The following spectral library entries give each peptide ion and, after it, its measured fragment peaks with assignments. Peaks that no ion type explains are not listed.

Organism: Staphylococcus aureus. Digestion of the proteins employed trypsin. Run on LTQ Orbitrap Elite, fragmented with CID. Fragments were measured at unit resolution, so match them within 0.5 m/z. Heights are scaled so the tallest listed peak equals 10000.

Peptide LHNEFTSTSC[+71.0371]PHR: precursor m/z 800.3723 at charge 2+
251.18 ... 2114 "b2"
409.31 ... 3354 "y3"
477.30 ... 3765 "b4-NH3"
494.30 ... 1950 "b4"
583.33 ... 2508 "y4"
641.36 ... 1552 "b5"
670.45 ... 2923 "y5"
675.52 ... 4270 "y11++"
724.51 ... 2338 "b6-H2O"
742.48 ... 1871 "b6"
744.01 ... 3872 "y12++"
771.40 ... 2421 "y6"
791.62 ... 10000 "precursor-H2O++"
858.50 ... 5303 "y7"
859.51 ... 2082 "y7 iso1"
930.38 ... 1498 "b8"
959.55 ... 4349 "y8"
960.48 ... 2684 "y8 iso1"
999.59 ... 1717 "b9-H2O"
1106.62 ... 5796 "y9"
1107.62 ... 2324 "y9 iso1"
1163.65 ... 3068 "a10"
1191.56 ... 1393 "b10"
1235.67 ... 2954 "y10"
1236.71 ... 2243 "y10 iso1"
1349.66 ... 9793 "y11"
1350.69 ... 5829 "y11 iso1"
1425.76 ... 1842 "b12"
Assignment confidence: very likely, 90%